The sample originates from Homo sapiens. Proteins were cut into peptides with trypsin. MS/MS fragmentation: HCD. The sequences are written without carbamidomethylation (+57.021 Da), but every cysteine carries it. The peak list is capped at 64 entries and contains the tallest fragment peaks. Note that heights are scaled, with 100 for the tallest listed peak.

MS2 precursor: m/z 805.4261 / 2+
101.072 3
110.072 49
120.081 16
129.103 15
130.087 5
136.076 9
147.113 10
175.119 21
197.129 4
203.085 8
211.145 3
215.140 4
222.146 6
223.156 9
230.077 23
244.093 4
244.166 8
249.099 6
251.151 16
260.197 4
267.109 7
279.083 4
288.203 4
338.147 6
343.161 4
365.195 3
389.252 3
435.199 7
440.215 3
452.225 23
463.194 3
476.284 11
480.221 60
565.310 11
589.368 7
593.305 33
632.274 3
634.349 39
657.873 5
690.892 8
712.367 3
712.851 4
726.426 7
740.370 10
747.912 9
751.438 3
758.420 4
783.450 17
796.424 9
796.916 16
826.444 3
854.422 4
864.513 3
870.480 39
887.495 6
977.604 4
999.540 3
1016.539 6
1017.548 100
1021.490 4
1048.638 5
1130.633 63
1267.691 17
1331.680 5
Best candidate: DNLHLFSGHLSTLR, probability 0.99
PTMs: none | Theoretical neutral mass: 1608.8372 Da | Precursor error: +0.3 ppm | Protein: AP-5 complex subunit zeta-1 (AP5Z1, O43299) | Position in protein: 416-429 | Protein's organism: Homo sapiens | Residues whose order the peaks leave open: none
Matched peaks:
y1+	175.12
y2+	288.20
y3+	389.25
y4+	476.28
y5+	589.37
y6+	726.43
y7+	783.45
y8+	870.48
y9+	1017.55
y10+	1130.63
y11+	1267.69
y11++	634.35
y12++	690.89
y13++	747.91
b2+	230.08
b3+	343.16
b4+	480.22
b5+	593.31
b6+	740.37
b9+	1021.49
y9-H2O+	999.54
b4-NH3+	463.19
a4+	452.23
a5+	565.31
precursor-H2O++	796.42
precursor-NH3++	796.92
int(TL-H2O)	197.13
int(TL)	215.14
int(LH-CO)	223.16
int(LH)	251.15
int(NLH)	365.20
imm H	110.07
imm F	120.08